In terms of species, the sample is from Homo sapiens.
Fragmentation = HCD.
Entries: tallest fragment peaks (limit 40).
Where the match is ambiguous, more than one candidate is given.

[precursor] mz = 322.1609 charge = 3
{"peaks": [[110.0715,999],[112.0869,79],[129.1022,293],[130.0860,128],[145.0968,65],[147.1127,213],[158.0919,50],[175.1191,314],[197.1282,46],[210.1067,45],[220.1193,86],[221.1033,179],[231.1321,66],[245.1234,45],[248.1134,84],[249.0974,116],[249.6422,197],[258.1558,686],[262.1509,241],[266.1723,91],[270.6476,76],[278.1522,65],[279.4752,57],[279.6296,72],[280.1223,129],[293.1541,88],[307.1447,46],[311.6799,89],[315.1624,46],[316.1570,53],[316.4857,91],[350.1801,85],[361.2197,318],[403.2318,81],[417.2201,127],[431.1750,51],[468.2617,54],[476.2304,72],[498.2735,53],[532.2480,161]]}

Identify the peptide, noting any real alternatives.
QHGGSHVSR
How sure: 99%

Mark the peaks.
imm(H) (110.0715) | imm(R-NH3) (112.0869) | y(1)-NH3 (158.0919) | y(1) (175.1191) | y(2)-NH3 (245.1234) | b(2)-H2O (248.1134) | b(2)-NH3 (249.0974) | y(4)^2 (249.6422) | y(2) (262.1509) | y(8)^3 (279.4752) | p-H2O^3 (316.1570) | p-NH3^3 (316.4857) | y(7)^2 (350.1801) | y(3) (361.2197) | y(4) (498.2735)